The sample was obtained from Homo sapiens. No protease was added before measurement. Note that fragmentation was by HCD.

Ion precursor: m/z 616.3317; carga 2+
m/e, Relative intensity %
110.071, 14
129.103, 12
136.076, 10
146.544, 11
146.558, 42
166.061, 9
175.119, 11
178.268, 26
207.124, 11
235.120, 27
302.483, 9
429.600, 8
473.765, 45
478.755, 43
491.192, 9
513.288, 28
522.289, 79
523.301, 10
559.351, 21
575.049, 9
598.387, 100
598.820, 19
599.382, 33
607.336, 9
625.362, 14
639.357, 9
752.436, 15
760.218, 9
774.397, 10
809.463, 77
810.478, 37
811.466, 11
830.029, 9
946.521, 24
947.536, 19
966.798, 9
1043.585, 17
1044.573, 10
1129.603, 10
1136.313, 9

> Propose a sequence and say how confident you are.
STPHGLEVHVR [secure, 99%]

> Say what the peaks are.
y9 2+ 522.289
y7 809.463
y8 2+ 473.765
y9-H2O 2+ 513.288
y8 946.521
y6 752.436
H immonium 110.071
y1 175.119
y5 639.357

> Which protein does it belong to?
Zinc finger protein Gfi-1b (GFI1B, Q5VTD9), residues 173 to 183 (not unique: other genes encoding it, 1).

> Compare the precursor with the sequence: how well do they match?
The calculated m/z equals 616.3307; accordingly, the error equals +1.6 ppm.